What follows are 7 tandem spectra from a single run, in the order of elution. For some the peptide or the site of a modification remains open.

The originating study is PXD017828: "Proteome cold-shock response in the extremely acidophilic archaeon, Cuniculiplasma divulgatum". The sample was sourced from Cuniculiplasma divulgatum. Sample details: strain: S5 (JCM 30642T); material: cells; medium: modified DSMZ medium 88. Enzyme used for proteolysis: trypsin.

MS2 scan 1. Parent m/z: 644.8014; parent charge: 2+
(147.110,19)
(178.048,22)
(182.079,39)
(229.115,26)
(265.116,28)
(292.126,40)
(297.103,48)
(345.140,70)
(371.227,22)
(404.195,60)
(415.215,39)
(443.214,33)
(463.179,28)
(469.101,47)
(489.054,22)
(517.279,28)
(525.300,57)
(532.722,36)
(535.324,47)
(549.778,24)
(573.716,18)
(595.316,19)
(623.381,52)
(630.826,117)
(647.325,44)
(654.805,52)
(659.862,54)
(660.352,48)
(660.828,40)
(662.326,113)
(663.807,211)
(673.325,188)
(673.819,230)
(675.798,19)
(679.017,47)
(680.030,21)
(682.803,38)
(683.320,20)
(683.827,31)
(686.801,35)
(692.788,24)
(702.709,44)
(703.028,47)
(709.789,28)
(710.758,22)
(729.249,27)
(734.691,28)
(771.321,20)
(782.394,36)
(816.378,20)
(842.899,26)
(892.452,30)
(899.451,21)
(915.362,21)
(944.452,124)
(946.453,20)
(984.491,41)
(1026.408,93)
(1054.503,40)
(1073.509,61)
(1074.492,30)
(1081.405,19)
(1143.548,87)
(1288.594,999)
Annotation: y1 (147.110), y3 (404.195), y4 (517.279), y7 (944.452), b3 (345.140)
Candidate: TNEYTYIC[+57.0215]PK
Conf.: 90%

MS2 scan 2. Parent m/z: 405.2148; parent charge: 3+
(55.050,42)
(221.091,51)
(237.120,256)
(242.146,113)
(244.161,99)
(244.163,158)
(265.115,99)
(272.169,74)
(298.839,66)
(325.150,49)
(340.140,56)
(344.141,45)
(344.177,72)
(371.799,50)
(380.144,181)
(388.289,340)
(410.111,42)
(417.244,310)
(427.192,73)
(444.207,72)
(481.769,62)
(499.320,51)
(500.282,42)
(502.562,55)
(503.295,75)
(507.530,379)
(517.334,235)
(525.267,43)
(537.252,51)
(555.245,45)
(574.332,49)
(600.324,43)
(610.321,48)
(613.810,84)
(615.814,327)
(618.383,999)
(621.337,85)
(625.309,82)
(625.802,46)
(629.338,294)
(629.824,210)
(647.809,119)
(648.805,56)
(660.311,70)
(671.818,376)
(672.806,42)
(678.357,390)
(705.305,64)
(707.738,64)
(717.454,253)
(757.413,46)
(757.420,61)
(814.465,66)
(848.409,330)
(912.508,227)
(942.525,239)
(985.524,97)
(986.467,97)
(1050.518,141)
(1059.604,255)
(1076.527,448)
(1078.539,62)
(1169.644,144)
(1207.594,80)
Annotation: y2 (272.169), y4 (500.282), y5 (629.338), y6 (757.420), y8 (985.524), b3 (344.141)
Candidate: DIDLKEEVPR
Conf.: 90%

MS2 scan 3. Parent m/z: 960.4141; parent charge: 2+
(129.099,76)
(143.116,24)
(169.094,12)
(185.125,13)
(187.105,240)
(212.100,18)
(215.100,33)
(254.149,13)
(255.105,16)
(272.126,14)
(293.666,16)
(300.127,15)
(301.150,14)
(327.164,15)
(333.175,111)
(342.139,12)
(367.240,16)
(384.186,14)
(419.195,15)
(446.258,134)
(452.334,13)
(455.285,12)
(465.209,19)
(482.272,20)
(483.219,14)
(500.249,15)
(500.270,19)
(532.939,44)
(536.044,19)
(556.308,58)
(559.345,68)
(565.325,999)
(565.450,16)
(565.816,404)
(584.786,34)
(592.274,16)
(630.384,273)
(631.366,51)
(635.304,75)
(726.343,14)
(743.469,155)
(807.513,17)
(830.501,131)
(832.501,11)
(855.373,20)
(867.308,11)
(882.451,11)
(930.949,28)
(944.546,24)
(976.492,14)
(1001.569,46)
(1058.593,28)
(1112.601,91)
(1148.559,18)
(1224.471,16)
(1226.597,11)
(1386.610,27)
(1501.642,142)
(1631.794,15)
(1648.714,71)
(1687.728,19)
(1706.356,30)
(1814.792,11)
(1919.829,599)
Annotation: y4 (482.272), y6 (726.343), y8 (976.492), y10 (1226.597), y11 (1386.610), y12 (1501.642), y13 (1648.714), b2 (215.100), b3 (272.126), b4 (419.195), y14-H2O (1687.728), a2 (187.105), parent (1919.829)
Candidate: DVGFDC[+57.0215]SYHIDEPTHK
Conf.: 90%

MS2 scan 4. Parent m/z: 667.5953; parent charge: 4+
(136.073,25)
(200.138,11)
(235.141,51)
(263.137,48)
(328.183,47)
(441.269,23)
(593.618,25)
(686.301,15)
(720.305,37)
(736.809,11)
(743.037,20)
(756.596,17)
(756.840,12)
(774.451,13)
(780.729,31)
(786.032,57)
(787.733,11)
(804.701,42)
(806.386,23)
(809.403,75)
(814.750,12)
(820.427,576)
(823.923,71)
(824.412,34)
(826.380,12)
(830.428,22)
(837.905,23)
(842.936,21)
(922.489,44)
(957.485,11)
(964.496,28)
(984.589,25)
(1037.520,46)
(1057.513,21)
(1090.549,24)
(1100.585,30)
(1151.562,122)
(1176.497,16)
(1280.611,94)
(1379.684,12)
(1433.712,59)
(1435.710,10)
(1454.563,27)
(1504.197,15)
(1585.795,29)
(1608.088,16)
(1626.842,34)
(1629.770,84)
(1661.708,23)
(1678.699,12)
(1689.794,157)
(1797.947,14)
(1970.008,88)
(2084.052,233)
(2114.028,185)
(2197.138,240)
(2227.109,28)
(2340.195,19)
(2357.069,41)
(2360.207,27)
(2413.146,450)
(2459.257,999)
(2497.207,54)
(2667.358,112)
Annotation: y20 (2114.028), y20²⁺ (1057.513), y21 (2227.109), y21³⁺ (743.037), y22 (2340.195), y22³⁺ (780.729), b3 (328.183), b4 (441.269), b21-NH3 (2197.138), b22-NH3 (2360.207), parent (2667.358), immonium Y (136.073)
Candidate: DVIIIPGTHTDTLDHASSLLNYGSK
Conf.: 60%

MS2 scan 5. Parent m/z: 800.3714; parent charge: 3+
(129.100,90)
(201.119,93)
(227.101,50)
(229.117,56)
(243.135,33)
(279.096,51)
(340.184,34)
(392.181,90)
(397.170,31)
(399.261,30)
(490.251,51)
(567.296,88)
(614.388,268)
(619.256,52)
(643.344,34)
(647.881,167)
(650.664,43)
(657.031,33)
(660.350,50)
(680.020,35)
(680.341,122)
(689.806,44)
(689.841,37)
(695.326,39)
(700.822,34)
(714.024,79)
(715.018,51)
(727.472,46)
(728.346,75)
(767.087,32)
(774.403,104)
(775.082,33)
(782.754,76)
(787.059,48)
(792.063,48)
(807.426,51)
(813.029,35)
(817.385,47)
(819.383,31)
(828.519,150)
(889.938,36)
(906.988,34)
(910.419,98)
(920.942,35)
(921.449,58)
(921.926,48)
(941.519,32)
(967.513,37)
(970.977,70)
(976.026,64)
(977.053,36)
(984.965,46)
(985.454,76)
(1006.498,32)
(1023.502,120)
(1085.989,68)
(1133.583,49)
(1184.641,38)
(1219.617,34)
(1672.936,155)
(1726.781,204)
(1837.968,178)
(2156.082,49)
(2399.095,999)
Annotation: y4 (490.251), y15 (1726.781), y17²⁺ (984.965), y19²⁺ (1085.989), b2 (229.117), parent (2399.095)
Candidate: EVMAEIPDIHWDDIGGMEDVK
Conf.: 60%

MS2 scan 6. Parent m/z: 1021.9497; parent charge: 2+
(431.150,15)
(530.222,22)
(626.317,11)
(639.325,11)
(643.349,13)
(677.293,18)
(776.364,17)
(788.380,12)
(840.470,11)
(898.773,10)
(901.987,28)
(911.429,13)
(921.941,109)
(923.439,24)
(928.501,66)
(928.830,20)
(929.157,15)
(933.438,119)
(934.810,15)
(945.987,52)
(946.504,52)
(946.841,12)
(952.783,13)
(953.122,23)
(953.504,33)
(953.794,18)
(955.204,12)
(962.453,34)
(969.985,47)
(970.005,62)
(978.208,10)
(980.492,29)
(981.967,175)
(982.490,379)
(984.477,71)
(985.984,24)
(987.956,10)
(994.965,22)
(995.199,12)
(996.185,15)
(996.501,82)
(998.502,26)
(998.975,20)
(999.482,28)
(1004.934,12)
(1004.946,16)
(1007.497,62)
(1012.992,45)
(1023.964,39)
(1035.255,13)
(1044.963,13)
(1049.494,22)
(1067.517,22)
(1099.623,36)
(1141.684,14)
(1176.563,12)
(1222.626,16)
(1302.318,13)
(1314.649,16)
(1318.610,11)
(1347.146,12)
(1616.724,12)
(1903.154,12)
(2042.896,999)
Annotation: y6 (626.317), y12 (1318.610), parent (2042.896)
Candidate: MTEDFTSEAIEYFTGSSK
Conf.: 60%

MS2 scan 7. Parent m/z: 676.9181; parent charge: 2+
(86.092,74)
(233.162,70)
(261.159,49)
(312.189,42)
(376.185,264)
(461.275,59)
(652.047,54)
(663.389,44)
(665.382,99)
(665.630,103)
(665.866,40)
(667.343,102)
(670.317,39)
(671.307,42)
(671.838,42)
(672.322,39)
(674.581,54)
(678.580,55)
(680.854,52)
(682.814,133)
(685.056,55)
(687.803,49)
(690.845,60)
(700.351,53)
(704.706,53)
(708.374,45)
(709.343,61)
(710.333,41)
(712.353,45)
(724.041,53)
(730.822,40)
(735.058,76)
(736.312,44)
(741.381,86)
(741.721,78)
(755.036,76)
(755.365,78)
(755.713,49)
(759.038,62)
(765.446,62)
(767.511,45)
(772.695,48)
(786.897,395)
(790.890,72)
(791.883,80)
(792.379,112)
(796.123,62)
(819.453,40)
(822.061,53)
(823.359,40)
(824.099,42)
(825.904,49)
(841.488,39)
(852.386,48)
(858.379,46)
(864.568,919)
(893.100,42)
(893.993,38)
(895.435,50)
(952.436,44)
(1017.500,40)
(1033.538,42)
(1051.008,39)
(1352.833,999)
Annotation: y7 (767.511), y8 (864.568), b2 (261.159), b3 (376.185), a2 (233.162), parent (1352.833)
Candidate: FLDIPGIIPVLR
Conf.: 90%